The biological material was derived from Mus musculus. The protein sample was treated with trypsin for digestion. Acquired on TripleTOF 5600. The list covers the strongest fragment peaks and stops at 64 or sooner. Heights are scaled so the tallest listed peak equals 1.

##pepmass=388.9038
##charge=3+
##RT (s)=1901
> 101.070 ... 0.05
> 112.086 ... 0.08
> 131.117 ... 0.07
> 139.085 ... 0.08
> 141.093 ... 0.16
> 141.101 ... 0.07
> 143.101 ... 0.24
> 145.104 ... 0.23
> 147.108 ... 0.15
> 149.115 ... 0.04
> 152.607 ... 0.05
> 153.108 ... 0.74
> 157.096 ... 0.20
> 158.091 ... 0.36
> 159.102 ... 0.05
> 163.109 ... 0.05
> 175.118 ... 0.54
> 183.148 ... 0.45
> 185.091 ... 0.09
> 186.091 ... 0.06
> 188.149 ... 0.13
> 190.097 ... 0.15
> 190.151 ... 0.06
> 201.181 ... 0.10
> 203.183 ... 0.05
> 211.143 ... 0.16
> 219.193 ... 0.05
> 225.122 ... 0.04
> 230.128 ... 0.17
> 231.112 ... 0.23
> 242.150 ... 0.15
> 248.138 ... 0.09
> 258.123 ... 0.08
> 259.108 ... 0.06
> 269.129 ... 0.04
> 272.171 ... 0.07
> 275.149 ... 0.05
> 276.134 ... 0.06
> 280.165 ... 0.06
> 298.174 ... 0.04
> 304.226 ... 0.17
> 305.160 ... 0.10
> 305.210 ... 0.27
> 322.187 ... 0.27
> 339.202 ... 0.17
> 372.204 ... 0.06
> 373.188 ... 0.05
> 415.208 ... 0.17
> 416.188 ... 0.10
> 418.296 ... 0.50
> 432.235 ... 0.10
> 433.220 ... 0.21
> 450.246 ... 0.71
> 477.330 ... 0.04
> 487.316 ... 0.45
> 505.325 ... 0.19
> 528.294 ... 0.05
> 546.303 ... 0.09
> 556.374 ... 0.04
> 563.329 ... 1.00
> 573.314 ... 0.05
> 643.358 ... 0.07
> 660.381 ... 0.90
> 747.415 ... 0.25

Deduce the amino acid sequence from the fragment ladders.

The neutral mass is 1163.690 Da for the 3+ precursor at m/z 388.9038.

y ions: C-terminus first, starting mass water plus a proton (19.018):
y1 175.118: +156.100 = R
y2 322.187: +147.069 = F
y3 450.246: +128.059 = Q
y4 563.329: +113.083 = L/I
y5 660.381: +97.052 = P
y6 747.415: +87.034 = S
From the final y ion to the full peptide (MH+): 417.28 = L/I with the terminal +304.21

For the b series, read from the N-terminus and start from a proton (1.007):
b1 418.296: +417.289 = L/I with the terminal +304.21
b2 505.325: +87.029 = S

The matching sequence is [iTRAQ8plex]-ISPLQFR, which has a calculated mass of 1163.697 Da. Note that the steps do not separate L from I.

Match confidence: 95%
Annotation: 101.070 -> imm(Q), 112.086 -> imm(R-NH3), 157.096 -> int(SP-CO), 158.091 -> y1-NH3, 175.118 -> y1, 183.148 -> int(PL-CO), 185.091 -> int(SP), 211.143 -> int(PL), 242.150 -> int(LQ), 248.138 -> int(QF-CO), 276.134 -> int(QF), 280.165 -> int(SPL-H2O), 298.174 -> int(SPL), 305.160 -> y2-NH3, 305.210 -> cleaved tag, 322.187 -> y2, 339.202 -> int(PLQ), 418.296 -> b1, 432.235 -> y3-H2O, 433.220 -> y3-NH3, 450.246 -> y3, 477.330 -> a2, 487.316 -> b2-H2O, 505.325 -> b2, 546.303 -> y4-NH3, 563.329 -> y4, 643.358 -> y5-NH3, 660.381 -> y5, 747.415 -> y6